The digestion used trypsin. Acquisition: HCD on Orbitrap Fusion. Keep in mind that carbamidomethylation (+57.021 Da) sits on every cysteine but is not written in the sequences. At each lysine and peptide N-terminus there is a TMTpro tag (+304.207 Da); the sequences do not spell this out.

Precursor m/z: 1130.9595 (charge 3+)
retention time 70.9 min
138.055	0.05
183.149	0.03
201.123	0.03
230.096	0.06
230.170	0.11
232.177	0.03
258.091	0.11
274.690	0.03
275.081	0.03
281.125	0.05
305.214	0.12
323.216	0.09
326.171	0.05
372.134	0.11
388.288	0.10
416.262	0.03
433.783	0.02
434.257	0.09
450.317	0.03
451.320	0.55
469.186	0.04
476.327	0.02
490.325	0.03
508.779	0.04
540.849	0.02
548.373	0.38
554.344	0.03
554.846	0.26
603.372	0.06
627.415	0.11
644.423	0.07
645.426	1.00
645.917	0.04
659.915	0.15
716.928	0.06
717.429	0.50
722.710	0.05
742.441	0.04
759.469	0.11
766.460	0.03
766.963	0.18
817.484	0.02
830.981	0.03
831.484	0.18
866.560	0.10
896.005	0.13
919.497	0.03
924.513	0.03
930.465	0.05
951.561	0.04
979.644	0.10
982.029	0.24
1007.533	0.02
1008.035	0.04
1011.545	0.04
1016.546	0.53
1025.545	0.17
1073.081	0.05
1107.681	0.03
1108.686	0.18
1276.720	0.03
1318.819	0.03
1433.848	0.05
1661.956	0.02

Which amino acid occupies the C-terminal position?
Lysine, symbol K.

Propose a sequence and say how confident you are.
1. EKIEPIDVEEGDSIVLPCNPPK | 0.99

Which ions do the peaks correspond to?
int SI: 201.123
int PC-CO: 230.096
int PC: 258.091
y2^2: 274.690
int CN: 275.081
tag ion: 305.214
y3^2: 323.216
int PID: 326.171
int PCN: 372.134
b2^2: 433.783
b1: 434.257
y1: 451.320
int PCNP: 469.186
b3^2: 490.325
y6^2: 508.779
y2: 548.373
b4^2: 554.846
b5^2: 603.372
y3-H2O: 627.415
y3: 645.426
b6^2: 659.915
b7^2: 717.429
y4-NH3: 742.441
y4: 759.469
b8^2: 766.963
b9^2: 831.484
b2: 866.560
b10^2: 896.005
y5: 919.497
b11^2: 924.513
b3: 979.644
b12^2: 982.029
y6: 1016.546
b13^2: 1025.545
b14-H2O^2: 1073.081
b4: 1108.686
b6: 1318.819
b7: 1433.848
b9: 1661.956

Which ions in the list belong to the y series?
y1, y2, y3, y4, y5 and y6.

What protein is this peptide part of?
Neural cell adhesion molecule L1-like protein (Chl1, M0RC17), residues 135 to 156 (other genes whose proteins hold it: 1).